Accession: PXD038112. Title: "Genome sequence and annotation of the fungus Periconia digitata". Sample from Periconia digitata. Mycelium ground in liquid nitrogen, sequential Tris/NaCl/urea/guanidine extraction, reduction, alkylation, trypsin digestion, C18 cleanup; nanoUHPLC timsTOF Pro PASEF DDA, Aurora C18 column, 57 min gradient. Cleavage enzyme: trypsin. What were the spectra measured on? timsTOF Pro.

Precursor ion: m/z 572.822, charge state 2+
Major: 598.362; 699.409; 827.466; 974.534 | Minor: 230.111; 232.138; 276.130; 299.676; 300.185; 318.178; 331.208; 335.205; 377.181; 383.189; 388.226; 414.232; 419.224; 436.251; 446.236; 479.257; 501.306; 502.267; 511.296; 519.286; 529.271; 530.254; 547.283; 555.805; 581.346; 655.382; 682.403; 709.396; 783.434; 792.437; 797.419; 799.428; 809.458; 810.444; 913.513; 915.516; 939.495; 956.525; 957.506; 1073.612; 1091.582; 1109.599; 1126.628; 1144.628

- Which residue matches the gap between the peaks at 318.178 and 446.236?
  Observed difference: 128.058. Matching residue: glutamine (Q). Residue mass: 128.059.

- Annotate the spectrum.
  internal QT = 230.111 | y2 = 232.138 | internal FQ = 276.130 | b3 = 318.178 | y3 = 331.208 | internal FQT = 377.181 | y4 = 388.226 | y8(2+) = 414.232 | b4 = 446.236 | y9-17(2+) = 479.257 | y5 = 501.306 | a5 = 519.286 | b5-18 = 529.271 | b5-17 = 530.254 | b5 = 547.283 | y6 = 598.362 | y7 = 699.409 | b8-17 = 797.419 | y8-18 = 809.458 | y8-17 = 810.444 | y8 = 827.466 | b9 = 913.513 | y9-18 = 956.525 | y9-17 = 957.506 | y9 = 974.534

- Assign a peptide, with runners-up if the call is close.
  GLFQTPIGVGR (near certain, 99%)